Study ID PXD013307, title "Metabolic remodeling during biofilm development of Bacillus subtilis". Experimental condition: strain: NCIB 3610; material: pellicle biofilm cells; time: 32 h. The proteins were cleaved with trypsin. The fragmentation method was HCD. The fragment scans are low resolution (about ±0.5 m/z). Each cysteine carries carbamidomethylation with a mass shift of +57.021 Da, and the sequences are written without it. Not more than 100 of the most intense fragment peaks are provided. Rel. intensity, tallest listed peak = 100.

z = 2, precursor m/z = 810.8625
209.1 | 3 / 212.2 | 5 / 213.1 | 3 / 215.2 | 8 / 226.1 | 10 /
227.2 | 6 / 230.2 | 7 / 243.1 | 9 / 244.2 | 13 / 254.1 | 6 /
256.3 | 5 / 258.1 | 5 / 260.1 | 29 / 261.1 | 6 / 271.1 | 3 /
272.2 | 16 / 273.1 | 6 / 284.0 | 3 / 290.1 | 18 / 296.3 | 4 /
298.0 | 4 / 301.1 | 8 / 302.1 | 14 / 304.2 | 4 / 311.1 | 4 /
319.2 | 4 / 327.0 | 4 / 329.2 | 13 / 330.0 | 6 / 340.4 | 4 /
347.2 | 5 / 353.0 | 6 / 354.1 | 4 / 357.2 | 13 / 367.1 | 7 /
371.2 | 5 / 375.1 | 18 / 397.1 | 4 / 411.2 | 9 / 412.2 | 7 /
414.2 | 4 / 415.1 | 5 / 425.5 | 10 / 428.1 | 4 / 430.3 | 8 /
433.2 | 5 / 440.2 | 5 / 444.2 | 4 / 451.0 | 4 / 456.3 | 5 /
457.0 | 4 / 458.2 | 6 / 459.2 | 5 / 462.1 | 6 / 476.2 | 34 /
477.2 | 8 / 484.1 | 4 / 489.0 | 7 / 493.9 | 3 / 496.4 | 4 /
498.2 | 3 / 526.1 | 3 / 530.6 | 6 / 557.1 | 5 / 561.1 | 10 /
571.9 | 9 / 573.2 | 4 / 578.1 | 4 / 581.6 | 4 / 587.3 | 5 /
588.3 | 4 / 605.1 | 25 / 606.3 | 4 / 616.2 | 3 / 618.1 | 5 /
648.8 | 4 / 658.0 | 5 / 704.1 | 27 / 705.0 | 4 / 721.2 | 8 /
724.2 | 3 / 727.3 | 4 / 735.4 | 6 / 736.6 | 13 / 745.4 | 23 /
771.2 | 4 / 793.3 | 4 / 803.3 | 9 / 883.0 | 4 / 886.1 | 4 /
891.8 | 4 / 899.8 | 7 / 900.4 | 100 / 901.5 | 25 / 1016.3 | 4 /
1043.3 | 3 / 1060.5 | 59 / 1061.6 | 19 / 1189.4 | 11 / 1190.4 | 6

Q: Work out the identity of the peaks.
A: 900.4 [y7], 1060.5 [y8], 476.2 [y3], 260.1 [b2], 704.1 [y5 or b6-NH3], 605.1 [y4], 901.5 [y7 isotope], 745.4 [y12 2+], 1061.6 [y8 isotope], 375.1 [b3], 290.1 [y2], 272.2 [y2-H2O], 357.2 [b3-H2O], 1189.4 [y9], 561.1 [b5], 243.1 [b2-NH3], 803.3 [y6], 477.2 [y3 isotope], 721.2 [b6], 458.2 [y3-H2O], 1190.4 [y9 isotope], 415.1 [b4-NH3], 347.2 [a3], 1016.3 [b9], 414.2 [b4-H2O], 606.3 [y4 isotope], 1043.3 [y8-NH3]

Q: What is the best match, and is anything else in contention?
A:
1) MKDGECPVVEWDR [99%]

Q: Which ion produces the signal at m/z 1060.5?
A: The ion y8 accounts for m/z 1060.5: the last 8 residues (CPVVEWDR), charge 1+.

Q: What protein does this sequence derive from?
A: Immunity protein YobK (yobK, O34596), residues 105 to 117.

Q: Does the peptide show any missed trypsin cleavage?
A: The sequence shows 1: after K2.